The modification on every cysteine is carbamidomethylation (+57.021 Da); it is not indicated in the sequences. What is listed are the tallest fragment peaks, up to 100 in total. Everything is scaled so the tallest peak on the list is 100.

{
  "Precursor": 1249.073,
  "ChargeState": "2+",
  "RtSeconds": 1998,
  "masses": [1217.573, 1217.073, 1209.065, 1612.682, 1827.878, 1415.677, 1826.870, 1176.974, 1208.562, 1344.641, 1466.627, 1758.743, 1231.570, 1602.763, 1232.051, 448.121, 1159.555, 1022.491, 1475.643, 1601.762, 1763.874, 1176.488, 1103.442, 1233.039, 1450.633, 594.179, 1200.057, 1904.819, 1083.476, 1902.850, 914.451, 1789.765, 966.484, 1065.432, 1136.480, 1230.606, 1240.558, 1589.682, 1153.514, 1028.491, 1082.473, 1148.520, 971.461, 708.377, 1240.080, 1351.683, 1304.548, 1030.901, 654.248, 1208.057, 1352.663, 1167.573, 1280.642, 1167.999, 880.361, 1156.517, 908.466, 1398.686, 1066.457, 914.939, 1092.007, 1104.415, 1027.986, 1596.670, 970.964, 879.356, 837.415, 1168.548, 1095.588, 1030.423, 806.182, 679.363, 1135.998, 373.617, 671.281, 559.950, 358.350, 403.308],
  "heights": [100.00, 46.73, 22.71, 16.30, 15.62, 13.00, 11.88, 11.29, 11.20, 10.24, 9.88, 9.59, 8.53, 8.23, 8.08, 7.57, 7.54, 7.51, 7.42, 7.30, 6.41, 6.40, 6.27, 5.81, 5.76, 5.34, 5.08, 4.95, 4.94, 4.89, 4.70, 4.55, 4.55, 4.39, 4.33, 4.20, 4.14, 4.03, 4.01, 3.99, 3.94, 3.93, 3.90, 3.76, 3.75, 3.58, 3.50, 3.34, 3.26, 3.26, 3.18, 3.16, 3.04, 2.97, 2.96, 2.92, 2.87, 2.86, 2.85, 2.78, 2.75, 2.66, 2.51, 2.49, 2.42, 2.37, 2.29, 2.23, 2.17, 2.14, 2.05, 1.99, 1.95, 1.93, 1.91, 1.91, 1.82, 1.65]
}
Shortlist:
1) ANEQNNPQWANAHNAELM(ox)GMLK | about even, 50%
2) ANEQNNPQWANAHNAELMGM(ox)LK | about even, 45%
Same sequence; the site is what is uncertain.
What each peak is for the first candidate: y6+ = 708.377, y7+ = 837.415, y8+ = 908.466, y9+ = 1022.491, y10+ = 1159.555, y11+ = 1230.606, y12+ = 1344.641, y13+ = 1415.677, y14+ = 1601.762, y16+ = 1826.870, y17++ = 970.964, y18++ = 1027.986, y19++ = 1092.007, y20++ = 1156.517, b6+ = 671.281, b9+ = 1082.473, b10+ = 1153.514, b13+ = 1475.643, b14+ = 1589.682, b16+ = 1789.765, b17+ = 1902.850, y12-CH4SO+ = 1280.642, y13-CH4SO+ = 1351.683, y19-NH3++ = 1083.476, b6-NH3+ = 654.248, b8-NH3+ = 879.356, b9-NH3+ = 1065.432, b10-NH3+ = 1136.480, parent-CH4SO++ = 1217.073, parent-H2O++ = 1240.080, parent-NH3++ = 1240.558, y17++ isotope = 971.461, y18++ isotope = 1028.491, parent-CH4SO++ isotope = 1217.573, y14+ isotope = 1602.763, y16+ isotope = 1827.878

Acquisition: Sample from Prevotella intermedia ATCC 25611 = DSM 20706. Conditions of this sample: strain: ATCC 25611. The enzyme used for digestion was trypsin. The experiment used Orbitrap Fusion Lumos as its mass spectrometer.